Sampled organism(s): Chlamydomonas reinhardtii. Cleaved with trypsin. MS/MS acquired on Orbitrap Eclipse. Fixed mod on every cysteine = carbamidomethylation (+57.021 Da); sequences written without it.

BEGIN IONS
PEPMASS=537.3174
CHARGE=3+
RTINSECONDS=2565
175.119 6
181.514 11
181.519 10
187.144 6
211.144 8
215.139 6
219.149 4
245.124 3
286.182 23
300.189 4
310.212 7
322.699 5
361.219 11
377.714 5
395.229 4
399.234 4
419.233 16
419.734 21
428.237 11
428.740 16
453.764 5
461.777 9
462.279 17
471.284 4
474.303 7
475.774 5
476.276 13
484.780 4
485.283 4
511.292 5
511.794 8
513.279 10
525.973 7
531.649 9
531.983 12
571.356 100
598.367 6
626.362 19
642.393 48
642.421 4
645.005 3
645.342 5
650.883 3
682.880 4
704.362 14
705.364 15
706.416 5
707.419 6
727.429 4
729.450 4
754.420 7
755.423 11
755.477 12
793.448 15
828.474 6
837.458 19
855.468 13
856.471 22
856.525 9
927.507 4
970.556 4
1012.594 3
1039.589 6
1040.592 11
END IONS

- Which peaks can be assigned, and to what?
  175.12,y1 +R
361.22,y3 +VS
474.30,y4 +L
571.36,y5 +P
286.18,y5++
642.39,y6 +A
755.48,y7 +L
856.53,y8 +T
399.23,b3 +IRE
513.28,b5 +GG
626.36,b6 +L
754.42,b7 +Q
377.71,b7++
855.47,b8 +T
428.24,b8++
484.78,b9++ +L
1039.59,b10 +A
245.12,y2-NH3
837.46,b8-H2O
419.23,b8-H2O++
475.77,b9-H2O++
511.29,b10-H2O++
485.28,a5
598.37,a6
187.14,int. TL-CO
211.14,int. PL
215.14,int. TL
310.21,int. PLV

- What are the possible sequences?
  IREGGLQTLAPLVSR
How sure: 0.99
Also possible: none in contention

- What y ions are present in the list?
  y1, y3, y4, y5, y6, y7 and y8.

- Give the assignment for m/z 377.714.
  Peak at m/z 377.714, assigned b7++: the first 7 residues (IREGGLQ), charge 2+.